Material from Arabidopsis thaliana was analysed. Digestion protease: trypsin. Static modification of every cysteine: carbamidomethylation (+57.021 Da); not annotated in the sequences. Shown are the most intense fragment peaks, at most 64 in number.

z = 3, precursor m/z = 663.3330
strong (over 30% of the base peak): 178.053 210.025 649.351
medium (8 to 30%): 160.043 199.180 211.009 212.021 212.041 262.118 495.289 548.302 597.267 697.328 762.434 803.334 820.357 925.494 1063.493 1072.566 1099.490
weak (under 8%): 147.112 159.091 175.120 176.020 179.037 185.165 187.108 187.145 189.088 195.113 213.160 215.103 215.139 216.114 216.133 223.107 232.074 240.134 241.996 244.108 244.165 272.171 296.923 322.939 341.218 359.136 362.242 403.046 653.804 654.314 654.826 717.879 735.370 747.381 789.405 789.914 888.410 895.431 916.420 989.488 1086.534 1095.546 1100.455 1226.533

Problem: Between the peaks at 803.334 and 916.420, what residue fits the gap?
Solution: Gap 113.086: leucine or isoleucine (L/I), residue mass 113.084.

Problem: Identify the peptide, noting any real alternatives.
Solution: MKEGQNDIFYITGESKK - 99%

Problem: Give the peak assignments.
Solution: y1 at 147.112 | y3 at 362.242 | y5 at 548.302 | y6 at 649.351 | y7 at 762.434 | b7 at 803.334 | b8 at 916.420 | y8 at 925.494 | b9 at 1063.493 | y9 at 1072.566 | b10 at 1226.533

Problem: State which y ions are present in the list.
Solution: y1, y3, y5, y6, y7, y8 and y9.

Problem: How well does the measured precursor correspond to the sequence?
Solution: Error in ppm: +2.6 (calculated m/z 663.3313).

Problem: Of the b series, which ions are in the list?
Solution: b7, b8, b9 and b10.

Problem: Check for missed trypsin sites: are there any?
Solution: Yes; the enzyme missed 2, after K2 and K16.